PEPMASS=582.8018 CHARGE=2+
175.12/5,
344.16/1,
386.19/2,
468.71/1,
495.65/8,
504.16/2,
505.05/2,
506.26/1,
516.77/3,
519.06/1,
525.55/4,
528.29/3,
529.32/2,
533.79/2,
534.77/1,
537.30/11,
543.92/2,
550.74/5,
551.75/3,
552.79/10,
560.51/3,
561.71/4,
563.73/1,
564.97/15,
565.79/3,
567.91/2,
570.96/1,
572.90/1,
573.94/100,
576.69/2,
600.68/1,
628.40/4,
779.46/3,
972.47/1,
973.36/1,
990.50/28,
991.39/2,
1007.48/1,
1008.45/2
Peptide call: (tmt)-RLESC(cam)DR (0.75) / something unlisted (0.25)
Precursor neutral mass: 1163.589 Da
Matched peaks: 573.94 [prec-H2O 2+], 990.50 [b6], 537.30 [y4], 495.65 [b6 2+], 175.12 [y1], 628.40 [b3], 779.46 [y6], 386.19 [b1], 991.39 [b6 13C]

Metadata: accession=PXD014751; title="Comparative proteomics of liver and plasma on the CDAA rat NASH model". In terms of species, the sample is from Rattus norvegicus. Sample details: strain: Han Wistar (RjHan:WI); time: 12 weeks on diet; diet: CDAA and CSAA animals mixed in one TMT plex. Peptides were produced with trypsin as the protease. The spectra come from Orbitrap Fusion Lumos, and fragmentation was by CID. Fragment m/z values are accurate only to about 0.5.